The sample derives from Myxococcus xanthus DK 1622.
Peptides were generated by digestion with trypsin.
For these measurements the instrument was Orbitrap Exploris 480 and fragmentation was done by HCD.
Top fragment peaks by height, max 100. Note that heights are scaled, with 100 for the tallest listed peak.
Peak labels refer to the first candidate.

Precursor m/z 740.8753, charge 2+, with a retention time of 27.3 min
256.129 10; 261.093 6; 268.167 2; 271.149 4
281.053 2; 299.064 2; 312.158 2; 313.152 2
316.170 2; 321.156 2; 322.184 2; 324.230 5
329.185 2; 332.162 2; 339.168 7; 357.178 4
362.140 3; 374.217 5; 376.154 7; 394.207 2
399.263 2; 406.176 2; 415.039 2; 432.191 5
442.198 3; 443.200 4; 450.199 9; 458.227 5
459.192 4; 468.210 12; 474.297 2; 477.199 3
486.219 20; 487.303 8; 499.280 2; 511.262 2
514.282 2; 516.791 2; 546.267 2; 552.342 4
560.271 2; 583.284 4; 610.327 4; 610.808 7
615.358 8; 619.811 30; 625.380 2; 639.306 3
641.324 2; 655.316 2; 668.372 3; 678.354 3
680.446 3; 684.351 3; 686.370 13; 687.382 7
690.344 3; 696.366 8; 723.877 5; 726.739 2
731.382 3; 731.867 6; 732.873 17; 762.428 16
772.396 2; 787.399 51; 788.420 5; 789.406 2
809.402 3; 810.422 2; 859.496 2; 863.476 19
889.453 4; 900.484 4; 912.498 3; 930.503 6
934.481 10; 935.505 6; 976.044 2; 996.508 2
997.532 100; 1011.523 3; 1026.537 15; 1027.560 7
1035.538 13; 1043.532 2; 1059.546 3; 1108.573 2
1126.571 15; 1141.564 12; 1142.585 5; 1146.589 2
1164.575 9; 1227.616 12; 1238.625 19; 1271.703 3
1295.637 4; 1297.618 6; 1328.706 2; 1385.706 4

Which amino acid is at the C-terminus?
That is arginine (R).

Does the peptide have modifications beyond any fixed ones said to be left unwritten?
No.

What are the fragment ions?
y3+ = 374.22, y4+ = 487.30, y5+ = 615.36, y6+ = 762.43, y7+ = 863.48, y8+ = 1026.54, y9+ = 1141.56, y10+ = 1238.63, y10++ = 619.81, y10-H2O++ = 610.81, prec-H2O++ = 731.87, int(PDY) = 376.15, int(PDYT) = 477.20

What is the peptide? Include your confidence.
ELPDYTFQLQAR (0.99)

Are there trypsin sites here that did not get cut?
None present.

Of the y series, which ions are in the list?
y3, y4, y5, y6, y7, y8, y9 and y10.

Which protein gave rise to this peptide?
MYXO-CTERM domain-containing protein (MXAN_5453, Q1D177), residues 83 to 94.

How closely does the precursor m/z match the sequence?
The error is +0.2 ppm, given a calculated m/z of 740.8752.